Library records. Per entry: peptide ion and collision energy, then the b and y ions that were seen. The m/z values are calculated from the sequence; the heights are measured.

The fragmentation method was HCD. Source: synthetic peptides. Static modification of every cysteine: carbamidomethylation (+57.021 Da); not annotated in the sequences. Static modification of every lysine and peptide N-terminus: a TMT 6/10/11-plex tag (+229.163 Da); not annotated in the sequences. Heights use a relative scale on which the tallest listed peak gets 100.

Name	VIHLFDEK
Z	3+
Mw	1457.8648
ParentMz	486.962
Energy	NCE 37
(290.194 57) (b3++)
(329.239 32) (b1)
(346.736 6) (b4++)
(376.276 19) (y1)
(442.323 100) (b2)
(477.784 4) (b6++)
(505.318 37) (y2)
(579.382 58) (b3)
(620.345 43) (y3)
(692.466 3) (b4)
(767.414 38) (y4)
(880.498 6) (y5)

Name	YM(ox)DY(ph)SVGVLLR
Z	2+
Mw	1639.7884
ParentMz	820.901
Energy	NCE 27
(175.119 100) (y1)
(288.203 25) (y2)
(393.234 52) (b1)
(401.287 42) (y3)
(557.377 22) (y5)
(655.296 65) (b3)
(986.507 87) (y8)
(1084.426 14) (b6)
(1101.534 13) (y9)
(1141.447 13) (b7)
(1240.516 33) (b8)
(1248.569 17) (y10)
(1353.600 17) (b9)

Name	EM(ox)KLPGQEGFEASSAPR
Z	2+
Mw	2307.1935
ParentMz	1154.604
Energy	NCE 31
(175.119 7) (y1)
(272.172 14) (y2)
(343.209 6) (y3)
(359.213 11) (b1)
(430.241 4) (y4)
(506.248 7) (b2)
(517.273 7) (y5)
(588.310 34) (y6)
(717.353 4) (y7)
(863.506 19) (b3)
(901.984 11) (y15++)
(921.442 39) (y9)
(939.987 3) (b13++)
(975.501 14) (y16++)
(976.590 44) (b4)
(1019.022 6) (b15++)
(1050.485 7) (y10)
(1067.548 4) (b16++)
(1235.565 8) (y12)
(1258.723 4) (b7)
(1332.618 100) (y13)
(1387.766 9) (b8)
(1720.898 5) (b11)

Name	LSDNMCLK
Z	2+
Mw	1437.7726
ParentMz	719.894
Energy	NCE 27
(343.254 56) (b1)
(376.276 44) (y1)
(430.286 15) (b2)
(489.360 19) (y2)
(545.313 100) (b3)
(649.390 20) (y3)
(659.356 11) (b4)
(780.431 7) (y4)
(790.397 12) (b5)
(894.474 64) (y5)
(950.427 10) (b6)
(1009.501 8) (y6)
(1063.511 12) (b7)
(1096.533 28) (y7)

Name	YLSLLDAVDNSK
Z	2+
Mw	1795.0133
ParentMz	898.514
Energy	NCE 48
(376.276 20) (y1)
(393.234 100) (b1)
(463.308 14) (y2)
(506.318 40) (b2)
(577.351 15) (y3)
(593.350 45) (b3)
(692.378 4) (y4)
(706.434 10) (b4)
(791.446 1) (y5)
(819.518 3) (b5)
(862.483 2) (y6)
(934.545 12) (b6)
(1005.582 1) (b7)

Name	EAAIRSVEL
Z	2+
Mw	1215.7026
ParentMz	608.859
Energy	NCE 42
(132.102 9) (y1)
(261.145 3) (y2)
(359.213 31) (b1)
(360.213 3) (y3)
(385.740 36) (b5++)
(429.256 19) (b6++)
(429.756 4) (y8++)
(430.250 30) (b2)
(478.790 8) (b7++)
(501.287 100) (b3)
(543.311 25) (b8++)
(603.346 7) (y5)
(614.371 42) (b4)
(716.430 5) (y6)
(787.467 8) (y7)
(858.504 30) (y8)

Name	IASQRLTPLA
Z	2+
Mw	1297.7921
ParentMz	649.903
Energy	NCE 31
(203.139 6) (y2)
(300.192 100) (y3)
(343.254 67) (b1)
(393.245 31) (b5++)
(401.239 14) (y4)
(414.291 27) (b2)
(449.787 19) (b6++)
(500.311 76) (b7++)
(501.323 11) (b3)
(548.837 9) (b8++)
(605.379 99) (b9++)
(629.382 14) (b4)
(670.425 4) (y6)
(785.483 3) (b5)
(885.515 19) (y8)
(898.567 4) (b6)
(956.552 63) (y9)
(999.615 17) (b7)

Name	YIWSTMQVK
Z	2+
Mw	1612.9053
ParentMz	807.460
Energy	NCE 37
(376.276 53) (y1)
(393.234 100) (b1)
(475.344 27) (y2)
(506.318 63) (b2)
(603.403 22) (y3)
(692.397 24) (b3)
(734.443 19) (y4)
(779.429 18) (b4)
(835.491 17) (y5)
(880.477 17) (b5)
(922.523 32) (y6)
(1011.517 12) (b6)
(1108.602 33) (y7)
(1139.576 20) (b7)
(1221.686 15) (y8)
(1238.644 9) (b8)

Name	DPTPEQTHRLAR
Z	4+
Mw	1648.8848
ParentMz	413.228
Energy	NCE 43
(175.119 17) (y1)
(246.156 3) (y2)
(326.704 3) (y5++)
(345.197 100) (b1)
(359.240 7) (y3)
(377.228 3) (y6++)
(441.257 9) (y7++)
(442.250 17) (b2)
(505.778 9) (y8++)
(543.298 5) (b3)
(554.305 14) (y9++)

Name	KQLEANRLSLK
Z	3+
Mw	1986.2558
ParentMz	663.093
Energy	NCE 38
(358.247 9) (b2++)
(376.276 73) (y1)
(414.789 14) (b3++)
(423.292 5) (y5++)
(479.310 32) (b4++)
(480.314 9) (y6++)
(489.360 23) (y2)
(514.829 14) (b5++)
(515.832 100) (y7++)
(571.850 14) (b6++)
(576.392 41) (y3)
(580.353 9) (y8++)
(587.428 23) (b1)
(636.896 14) (y9++)
(649.901 41) (b7++)
(689.476 50) (y4)
(700.925 23) (y10++)
(706.443 9) (b8++)
(715.487 14) (b2)
(749.959 14) (b9++)
(806.501 14) (b10++)
(828.571 14) (b3)
(957.613 36) (b4)
(959.620 5) (y6)
(1159.700 9) (y8)